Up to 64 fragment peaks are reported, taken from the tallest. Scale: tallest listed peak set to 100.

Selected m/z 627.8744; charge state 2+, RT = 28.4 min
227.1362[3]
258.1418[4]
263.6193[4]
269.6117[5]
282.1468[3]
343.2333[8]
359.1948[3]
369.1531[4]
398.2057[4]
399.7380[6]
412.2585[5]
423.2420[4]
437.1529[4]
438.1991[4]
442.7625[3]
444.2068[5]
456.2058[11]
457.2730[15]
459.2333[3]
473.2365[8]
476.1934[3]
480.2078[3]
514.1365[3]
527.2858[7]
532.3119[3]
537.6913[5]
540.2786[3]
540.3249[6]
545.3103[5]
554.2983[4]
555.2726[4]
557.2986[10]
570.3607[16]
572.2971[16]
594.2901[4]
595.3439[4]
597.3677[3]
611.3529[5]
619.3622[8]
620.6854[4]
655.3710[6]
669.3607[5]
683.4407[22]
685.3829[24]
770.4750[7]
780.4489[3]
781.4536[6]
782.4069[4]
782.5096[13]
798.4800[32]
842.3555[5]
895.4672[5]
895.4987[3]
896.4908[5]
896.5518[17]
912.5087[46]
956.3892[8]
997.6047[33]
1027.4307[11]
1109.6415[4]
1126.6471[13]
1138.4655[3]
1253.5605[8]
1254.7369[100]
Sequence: KETNVLLNPVK - 99%
Molecular formula: C56H99N15O17
Calculated mass: 1253.7343 Da
Precursor error: -0.1 ppm
Matched intensity: 71%
Backbone bonds with an ion: 8 of 10
Order not shown by the fragments: P9-K11
Interpreted peaks: prec at 1254.7369; b8 at 912.5087; y9 at 997.6047; b7 at 798.4800; b6 at 685.3829; y6 at 683.4407; y8 at 896.5518; b5 at 572.2971; y5 at 570.3607; y4 at 457.2730; y7 at 782.5096; y10 at 1126.6471; b4-17 at 456.2058; prec-17(2+) at 619.3622; b4 at 473.2365; y3 at 343.2333; a7 at 770.4750; b7(2+) at 399.7380; b7-17 at 781.4536; int. ETNV at 444.2068; b5-17 at 555.2726; y10-17 at 1109.6415; b2 at 258.1418; b5-18 at 554.2983; b7-18 at 780.4489; b8-17 at 895.4987; b3 at 359.1948

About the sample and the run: For digestion, trypsin was used. The instrument used was timsTOF Pro.